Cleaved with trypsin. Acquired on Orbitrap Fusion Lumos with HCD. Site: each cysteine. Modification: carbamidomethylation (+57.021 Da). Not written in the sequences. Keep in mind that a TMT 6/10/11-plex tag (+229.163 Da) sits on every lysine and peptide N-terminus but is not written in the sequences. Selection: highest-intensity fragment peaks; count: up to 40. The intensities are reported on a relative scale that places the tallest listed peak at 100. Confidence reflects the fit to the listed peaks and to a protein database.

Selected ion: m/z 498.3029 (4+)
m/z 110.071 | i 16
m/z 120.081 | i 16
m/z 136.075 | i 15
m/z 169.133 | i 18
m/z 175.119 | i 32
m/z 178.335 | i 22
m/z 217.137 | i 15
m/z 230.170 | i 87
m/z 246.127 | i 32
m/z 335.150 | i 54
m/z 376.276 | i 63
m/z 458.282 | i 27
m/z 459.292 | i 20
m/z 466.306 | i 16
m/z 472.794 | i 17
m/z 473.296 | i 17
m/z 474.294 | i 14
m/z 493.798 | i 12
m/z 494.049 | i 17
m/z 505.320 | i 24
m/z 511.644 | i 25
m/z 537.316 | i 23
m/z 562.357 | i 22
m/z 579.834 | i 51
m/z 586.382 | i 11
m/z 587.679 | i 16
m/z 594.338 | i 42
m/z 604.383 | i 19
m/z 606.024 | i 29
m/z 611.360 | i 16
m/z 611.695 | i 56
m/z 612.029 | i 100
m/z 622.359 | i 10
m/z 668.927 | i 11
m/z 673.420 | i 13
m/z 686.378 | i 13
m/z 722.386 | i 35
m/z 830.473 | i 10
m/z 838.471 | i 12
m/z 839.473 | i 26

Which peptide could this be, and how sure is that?
1. LDEKENLSAKR - 98%

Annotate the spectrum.
y1 at 175.119 | y6²⁺ at 459.292 | y9³⁺ at 511.644 | b2 at 458.282 | b4²⁺ at 472.794 | b5²⁺ at 537.316 | b6²⁺ at 594.338 | y3-NH3 at 586.382 | y4-NH3 at 673.420 | precursor-H2O⁴⁺ at 493.798 | precursor-NH3⁴⁺ at 494.049 | intact tag at 230.170 | b4²⁺ 13C at 473.296

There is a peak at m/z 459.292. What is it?
The peak at m/z 459.292 belongs to y6²⁺, i.e. the last 6 residues (NLSAKR), charge 2+.